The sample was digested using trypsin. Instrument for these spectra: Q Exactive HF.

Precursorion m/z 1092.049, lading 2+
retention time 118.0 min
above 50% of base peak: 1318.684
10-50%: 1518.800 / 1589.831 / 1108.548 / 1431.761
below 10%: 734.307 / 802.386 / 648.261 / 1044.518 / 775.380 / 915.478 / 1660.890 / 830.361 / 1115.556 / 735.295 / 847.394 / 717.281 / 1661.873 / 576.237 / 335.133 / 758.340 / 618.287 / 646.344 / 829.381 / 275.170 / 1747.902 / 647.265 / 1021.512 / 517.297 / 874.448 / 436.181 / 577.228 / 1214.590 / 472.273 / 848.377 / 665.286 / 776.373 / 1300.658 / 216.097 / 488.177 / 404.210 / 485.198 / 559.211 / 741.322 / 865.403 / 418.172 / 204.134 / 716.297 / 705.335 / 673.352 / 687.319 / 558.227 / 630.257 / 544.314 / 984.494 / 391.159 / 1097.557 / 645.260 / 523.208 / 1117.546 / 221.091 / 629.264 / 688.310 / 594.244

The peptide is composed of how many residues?
21 amino acid residues.

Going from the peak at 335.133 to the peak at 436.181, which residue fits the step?
The residue mass of threonine (T) is 101.048, which matches the gap of 101.048.

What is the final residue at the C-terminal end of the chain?
Lysine, symbol K.

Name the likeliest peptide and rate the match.
YGNTSAASIPISFVEELEAGK
Conf.: confident

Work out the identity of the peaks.
  204.13 y2
  275.17 y3
  404.21 y4
  517.30 y5
  646.34 y6
  775.38 y7
  874.45 y8
  1021.51 y9
  1108.55 y10
  1318.68 y12
  1431.76 y13
  1518.80 y14
  1589.83 y15
  1660.89 y16
  1747.90 y17
  221.09 b2
  335.13 b3
  436.18 b4
  523.21 b5
  594.24 b6
  665.29 b7
  865.40 b9
  1300.66 y12-H2O
  418.17 b4-H2O
  576.24 b6-H2O
  577.23 b6-NH3
  648.26 b7-NH3
  734.31 b8-H2O
  735.30 b8-NH3
  847.39 b9-H2O
  848.38 b9-NH3
  216.10 internal NT
  544.31 internal PISFV
  673.35 internal PISFVE

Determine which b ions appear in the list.
b2, b3, b4, b5, b6, b7 and b9.

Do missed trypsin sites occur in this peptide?
The peptide contains none.

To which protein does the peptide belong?
Beta-ketoacyl-[acyl-carrier-protein] synthase III (fabH, A0ABM5LV42), residues 265 to 285.